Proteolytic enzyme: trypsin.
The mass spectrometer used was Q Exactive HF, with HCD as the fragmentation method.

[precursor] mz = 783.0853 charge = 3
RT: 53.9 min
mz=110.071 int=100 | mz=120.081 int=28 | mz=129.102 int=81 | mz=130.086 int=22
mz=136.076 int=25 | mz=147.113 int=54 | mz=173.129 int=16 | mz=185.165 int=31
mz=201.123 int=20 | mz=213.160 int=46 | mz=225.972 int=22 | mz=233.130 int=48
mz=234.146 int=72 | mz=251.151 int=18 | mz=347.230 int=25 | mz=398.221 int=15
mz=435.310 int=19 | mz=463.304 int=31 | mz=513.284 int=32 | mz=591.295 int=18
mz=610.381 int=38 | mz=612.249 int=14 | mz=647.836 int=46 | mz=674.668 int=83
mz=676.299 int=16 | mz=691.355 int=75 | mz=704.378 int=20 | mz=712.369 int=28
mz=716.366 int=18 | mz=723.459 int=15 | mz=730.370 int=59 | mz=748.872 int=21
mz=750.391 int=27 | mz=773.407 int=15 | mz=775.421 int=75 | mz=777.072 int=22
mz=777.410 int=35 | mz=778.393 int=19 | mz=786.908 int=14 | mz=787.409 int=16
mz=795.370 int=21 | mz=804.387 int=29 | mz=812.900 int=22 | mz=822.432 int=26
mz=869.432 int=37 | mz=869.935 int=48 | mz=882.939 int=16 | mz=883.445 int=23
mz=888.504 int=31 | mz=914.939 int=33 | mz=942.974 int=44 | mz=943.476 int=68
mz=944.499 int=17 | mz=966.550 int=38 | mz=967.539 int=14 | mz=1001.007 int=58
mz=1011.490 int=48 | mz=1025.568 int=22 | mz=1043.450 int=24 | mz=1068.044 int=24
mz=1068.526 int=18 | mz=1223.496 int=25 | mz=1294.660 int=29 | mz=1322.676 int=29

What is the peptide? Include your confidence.
VLLHFIQDSPGDHIALEDISK (almost certain)

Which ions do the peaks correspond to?
110.071 -> imm(H) | 674.668 -> y18 3+ | 129.102 -> y1-H2O | 775.421 -> y7 | 691.355 -> y13 2+ | 234.146 -> y2 | 943.476 -> b17 2+ | 730.370 -> b13 2+ | 1001.007 -> b18 2+ | 147.113 -> y1 | 869.935 -> y16 2+ iso1 | 1011.490 -> y18 2+ | 213.160 -> b2 | 647.836 -> y12 2+ | 942.974 -> y17 2+ | 610.381 -> b5 | 966.550 -> b8 | 869.432 -> y16 2+ | 777.410 -> parent-NH3 3+ | 513.284 -> y9 2+ | 185.165 -> a2 | 463.304 -> b4 | 888.504 -> y8 | 1294.660 -> y12 | 1322.676 -> b12 | 804.387 -> y15-NH3 2+ | 120.081 -> imm(F) | 712.369 -> y19 3+ | 822.432 -> b15 2+ | 347.230 -> y3 | 1068.044 -> y19 2+ | 1025.568 -> y9 | 812.900 -> y15 2+ | 777.072 -> parent-H2O 3+ | 130.086 -> y1-NH3 | 748.872 -> y14 2+ | 201.123 -> int IS | 704.378 -> y6 | 435.310 -> a4 | 778.393 -> b14-NH3 2+ | 591.295 -> y5 | 251.151 -> int LH | 173.129 -> int IS-CO | 787.409 -> b14 2+ iso1 | 398.221 -> int LHF | 723.459 -> b6 | 786.908 -> b14 2+